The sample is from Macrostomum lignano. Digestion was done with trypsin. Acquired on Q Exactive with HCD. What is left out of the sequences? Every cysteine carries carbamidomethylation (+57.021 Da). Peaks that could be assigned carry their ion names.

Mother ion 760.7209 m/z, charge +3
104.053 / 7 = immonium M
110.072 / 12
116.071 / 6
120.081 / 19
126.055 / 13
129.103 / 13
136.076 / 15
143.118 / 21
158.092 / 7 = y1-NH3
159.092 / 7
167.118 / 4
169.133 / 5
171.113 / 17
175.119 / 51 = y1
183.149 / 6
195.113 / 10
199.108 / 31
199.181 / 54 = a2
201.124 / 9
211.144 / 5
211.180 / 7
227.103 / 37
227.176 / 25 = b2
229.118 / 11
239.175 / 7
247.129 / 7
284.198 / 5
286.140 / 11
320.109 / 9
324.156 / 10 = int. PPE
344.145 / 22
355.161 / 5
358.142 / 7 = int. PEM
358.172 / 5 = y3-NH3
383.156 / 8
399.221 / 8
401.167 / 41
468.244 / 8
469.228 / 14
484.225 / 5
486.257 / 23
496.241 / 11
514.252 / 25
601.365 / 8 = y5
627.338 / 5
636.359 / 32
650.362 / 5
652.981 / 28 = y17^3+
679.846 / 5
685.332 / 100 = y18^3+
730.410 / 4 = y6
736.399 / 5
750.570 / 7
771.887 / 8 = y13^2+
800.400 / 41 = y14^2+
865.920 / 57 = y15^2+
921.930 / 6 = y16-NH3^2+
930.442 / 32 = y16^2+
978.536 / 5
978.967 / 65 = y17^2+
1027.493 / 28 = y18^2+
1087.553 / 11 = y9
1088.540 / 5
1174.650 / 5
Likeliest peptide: LLPPEMGGQNRPMEELLAER (0.99)
Matched intensity: 51% | Bonds covered: 10 of 19 | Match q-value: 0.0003 | Measured neutral mass: 2279.141 Da | Order taken from the database: G8-R11, P12-E14, L16-E19